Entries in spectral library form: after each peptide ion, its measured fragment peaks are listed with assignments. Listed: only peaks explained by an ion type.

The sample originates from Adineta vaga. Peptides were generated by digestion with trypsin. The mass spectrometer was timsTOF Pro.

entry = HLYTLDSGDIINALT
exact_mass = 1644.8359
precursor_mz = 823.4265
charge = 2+
# MZ	INTENSITY	Annotation
299.173	105	int(INA)
400.219	72	y4-H2O
414.215	86	b3
501.735	71	b9 2+
502.232	78	b9 2+ iso1
515.263	100	b4
558.274	293	b10 2+
614.816	401	b11 2+
627.372	78	y6-NH3
628.351	255	b5
671.835	226	b12 2+
698.353	88	b13-H2O 2+
707.355	977	b13 2+
707.857	999	b13 2+ iso1
743.370	261	b6
814.415	173	precursor-H2O 2+
814.921	215	precursor-NH3 2+
830.401	160	b7
984.434	79	b9-H2O
1002.455	758	b9
1115.536	658	b10
1228.624	225	b11
1342.666	77	b12
1413.683	206	b13
Match confidence: high